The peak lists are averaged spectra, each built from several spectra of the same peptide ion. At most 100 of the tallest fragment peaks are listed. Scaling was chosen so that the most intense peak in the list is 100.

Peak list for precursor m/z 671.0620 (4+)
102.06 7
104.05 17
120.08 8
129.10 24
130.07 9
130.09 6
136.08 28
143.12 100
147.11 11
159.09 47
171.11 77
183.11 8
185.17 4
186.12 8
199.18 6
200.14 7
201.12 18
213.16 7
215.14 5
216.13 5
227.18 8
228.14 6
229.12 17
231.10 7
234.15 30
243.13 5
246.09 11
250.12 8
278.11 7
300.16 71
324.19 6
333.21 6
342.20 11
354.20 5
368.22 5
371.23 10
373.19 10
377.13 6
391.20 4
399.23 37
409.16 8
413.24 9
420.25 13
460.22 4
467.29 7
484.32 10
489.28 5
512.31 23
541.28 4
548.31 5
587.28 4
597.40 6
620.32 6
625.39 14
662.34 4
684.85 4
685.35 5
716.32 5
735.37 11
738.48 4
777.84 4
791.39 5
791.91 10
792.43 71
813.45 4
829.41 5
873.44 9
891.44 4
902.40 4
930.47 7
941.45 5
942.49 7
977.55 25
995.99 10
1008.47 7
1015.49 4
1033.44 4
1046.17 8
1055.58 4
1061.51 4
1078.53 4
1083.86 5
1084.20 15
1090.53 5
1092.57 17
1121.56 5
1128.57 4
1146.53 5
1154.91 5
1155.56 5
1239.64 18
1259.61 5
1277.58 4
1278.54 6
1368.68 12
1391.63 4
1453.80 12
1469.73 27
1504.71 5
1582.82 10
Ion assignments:
- 792.43: y7
- 159.09: W immonium
- 234.15: y2
- 136.08: Y immonium
- 1469.73: y13
- 977.55: y9
- 129.10: y1-H2O
- 1239.64: y11
- 201.12: a2
- 1092.57: y10
- 104.05: M immonium
- 229.12: b2
- 420.25: y4
- 1368.68: y12
- 147.11: y1
- 735.37: y13²⁺
- 995.99: y17²⁺
- 1582.82: y14
- 791.91: y14²⁺
- 373.19: int. PFQ
- 873.44: y15²⁺
- 409.16: int. MNY
- 120.08: F immonium
- 102.06: E immonium
- 930.47: y16²⁺
- 130.09: y1-NH3
- 620.32: y11²⁺
- 333.21: y3
- 548.31: y5
- 216.13: y2-H2O
- 685.35: y12²⁺ iso1
- 489.28: y9²⁺
- 391.20: int. NYL
- 460.22: int. PFQS
- 684.85: y12²⁺
Candidate sequences:
- IDEWM[Oxidation]MNYLTEFDGKPFQSVSK [55%]
- IDEW[Oxidation]MMNYLTEFDGKPFQSVSK [30%]
- IDEWMM[Oxidation]NYLTEFDGKPFQSVSK [10%]
Protein: Chaperone protein HtpG (htpG, P0A6Z3)
Residues: 464-485
Species: Escherichia coli

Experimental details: Species sampled: Escherichia coli. Fragmentation was carried out by HCD.